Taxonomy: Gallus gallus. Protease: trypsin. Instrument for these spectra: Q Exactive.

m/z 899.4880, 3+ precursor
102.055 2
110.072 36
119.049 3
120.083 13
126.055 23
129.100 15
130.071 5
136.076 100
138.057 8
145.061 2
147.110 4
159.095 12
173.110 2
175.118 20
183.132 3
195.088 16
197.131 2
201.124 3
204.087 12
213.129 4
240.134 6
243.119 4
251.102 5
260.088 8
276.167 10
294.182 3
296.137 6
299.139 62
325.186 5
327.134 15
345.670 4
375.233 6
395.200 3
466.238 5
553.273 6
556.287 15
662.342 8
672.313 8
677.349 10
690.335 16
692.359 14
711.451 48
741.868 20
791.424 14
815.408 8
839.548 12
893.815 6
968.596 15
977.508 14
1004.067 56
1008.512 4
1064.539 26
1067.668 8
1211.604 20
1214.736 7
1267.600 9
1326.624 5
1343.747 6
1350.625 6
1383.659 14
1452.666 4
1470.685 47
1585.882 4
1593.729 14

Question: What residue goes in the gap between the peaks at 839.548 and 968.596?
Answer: Observed 129.048, residue mass 129.043, matched to glutamate (E).

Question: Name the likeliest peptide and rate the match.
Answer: HGTVASHPPVQLEEFVEKPGGILVR
Match probability: 0.99
Lower-ranked matches: none in contention

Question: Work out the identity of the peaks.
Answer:
ion	m/z
immonium E	102.055
immonium H	110.072
immonium F	120.083
y1	175.118
b2	195.088
internal TV	201.124
internal PPV	294.182
b3	296.137
internal PVQ	325.186
b7++	345.670
b4	395.200
b5	466.238
b6	553.273
b11++	556.287
b7-H2O	672.313
b13++	677.349
b7	690.335
y7	711.451
b14++	741.868
b15++	815.408
y8	839.548
precursor-NH3+++	893.815
y9	968.596
y18++	1004.067
y10	1067.668
y11	1214.736
y12	1343.747
y14	1585.882

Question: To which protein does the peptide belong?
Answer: Cytokine receptor-like factor 3 (CRLF3, A0A8V1ADY2), residues 184 to 208.

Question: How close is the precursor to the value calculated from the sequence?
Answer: Error -0.9 ppm vs. calculated m/z 899.4888.

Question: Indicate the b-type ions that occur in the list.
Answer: b2, b3, b4, b5, b6, b7, b11, b13, b14 and b15.

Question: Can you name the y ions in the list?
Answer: y1, y7, y8, y9, y10, y11, y12, y14 and y18.